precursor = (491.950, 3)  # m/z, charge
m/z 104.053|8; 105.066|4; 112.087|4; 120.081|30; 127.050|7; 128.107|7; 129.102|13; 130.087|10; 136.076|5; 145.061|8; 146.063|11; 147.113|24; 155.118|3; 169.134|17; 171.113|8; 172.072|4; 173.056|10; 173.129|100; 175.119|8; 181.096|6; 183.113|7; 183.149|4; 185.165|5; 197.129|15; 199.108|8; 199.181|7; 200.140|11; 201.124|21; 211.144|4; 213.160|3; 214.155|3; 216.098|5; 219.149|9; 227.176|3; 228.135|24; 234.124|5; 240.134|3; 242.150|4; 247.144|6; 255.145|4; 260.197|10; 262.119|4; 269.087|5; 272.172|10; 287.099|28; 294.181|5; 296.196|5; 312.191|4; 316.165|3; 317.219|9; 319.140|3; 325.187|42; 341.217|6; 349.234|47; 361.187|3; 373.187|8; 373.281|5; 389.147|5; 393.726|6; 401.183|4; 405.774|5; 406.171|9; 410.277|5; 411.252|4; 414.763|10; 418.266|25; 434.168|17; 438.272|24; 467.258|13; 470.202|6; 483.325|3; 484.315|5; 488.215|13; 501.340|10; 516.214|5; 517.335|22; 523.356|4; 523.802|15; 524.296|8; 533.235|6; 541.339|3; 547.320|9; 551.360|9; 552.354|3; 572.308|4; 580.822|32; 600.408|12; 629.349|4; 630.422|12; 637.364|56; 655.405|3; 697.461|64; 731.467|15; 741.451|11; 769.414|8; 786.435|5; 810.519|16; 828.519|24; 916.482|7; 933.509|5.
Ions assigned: y1 at 147.113 | y2 at 260.197 | y3 at 317.219 | y4 at 418.266 | y5 at 517.335 | y6 at 630.422 | y7 at 731.467 | y8 at 828.519 | y8²⁺ at 414.763 | b2 at 173.056 | b3 at 287.099 | b4 at 434.168 | b5 at 533.235 | y1-H2O at 129.102 | y1-NH3 at 130.087 | y4-NH3²⁺ at 201.124 | b3-H2O at 269.087 | b5-NH3 at 516.214 | a2 at 145.061 | a4 at 406.171 | internal LPT-H2O at 294.181 | internal LPT at 312.191 | internal GNF at 319.140 | internal NFV at 361.187 | imm(F) at 120.081
Sequence: DGNFVLPTIVTGLK (firm)
Calculated monoisotopic mass: 1472.8239 Da
Intensity explained: 28%
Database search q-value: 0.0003
Observed mass: 1472.828 Da
Order taken from the database: D1-G2

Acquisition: Digestion: trypsin. The technique used to fragment the peptides was HCD.